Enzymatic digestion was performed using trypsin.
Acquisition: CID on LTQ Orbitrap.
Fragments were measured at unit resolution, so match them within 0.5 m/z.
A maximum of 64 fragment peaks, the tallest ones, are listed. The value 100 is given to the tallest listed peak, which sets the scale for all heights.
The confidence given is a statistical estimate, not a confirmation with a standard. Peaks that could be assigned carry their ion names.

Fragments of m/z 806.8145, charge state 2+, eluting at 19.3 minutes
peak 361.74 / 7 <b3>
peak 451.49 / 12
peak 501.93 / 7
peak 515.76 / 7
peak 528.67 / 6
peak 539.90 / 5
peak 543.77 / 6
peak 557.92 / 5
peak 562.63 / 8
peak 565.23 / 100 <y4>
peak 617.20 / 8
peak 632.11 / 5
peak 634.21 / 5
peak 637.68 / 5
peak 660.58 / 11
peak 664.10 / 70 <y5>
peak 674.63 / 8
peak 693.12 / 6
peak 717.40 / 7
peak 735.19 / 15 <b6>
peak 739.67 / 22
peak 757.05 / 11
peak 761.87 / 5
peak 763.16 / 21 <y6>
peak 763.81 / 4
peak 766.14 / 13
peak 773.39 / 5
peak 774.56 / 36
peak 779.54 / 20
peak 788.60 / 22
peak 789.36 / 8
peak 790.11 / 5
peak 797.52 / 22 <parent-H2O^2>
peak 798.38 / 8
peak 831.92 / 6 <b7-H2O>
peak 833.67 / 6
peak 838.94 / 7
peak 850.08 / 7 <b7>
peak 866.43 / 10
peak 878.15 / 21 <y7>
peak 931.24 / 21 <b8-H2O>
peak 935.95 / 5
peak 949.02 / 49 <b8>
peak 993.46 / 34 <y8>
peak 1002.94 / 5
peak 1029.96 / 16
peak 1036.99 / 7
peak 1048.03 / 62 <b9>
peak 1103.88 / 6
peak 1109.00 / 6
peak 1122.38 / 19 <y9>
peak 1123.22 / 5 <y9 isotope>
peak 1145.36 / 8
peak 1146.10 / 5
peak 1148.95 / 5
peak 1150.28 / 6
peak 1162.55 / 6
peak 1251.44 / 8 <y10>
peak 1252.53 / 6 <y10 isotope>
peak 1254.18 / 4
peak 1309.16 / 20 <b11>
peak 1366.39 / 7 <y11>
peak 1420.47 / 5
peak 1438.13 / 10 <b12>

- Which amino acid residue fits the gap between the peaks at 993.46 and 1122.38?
  The peaks are 128.92 apart, matching glutamate (E) with residue mass 129.04.

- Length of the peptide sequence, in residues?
  13 residues long.

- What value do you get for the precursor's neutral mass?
  By the relation M = (m/z − 1.00728) × 2, M is 1611.614 Da.

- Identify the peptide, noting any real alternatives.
  DMDEEDDVVNM[+15.9949]ER (prob. 0.99)

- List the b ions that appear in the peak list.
  b3, b6, b7, b8, b9, b11 and b12.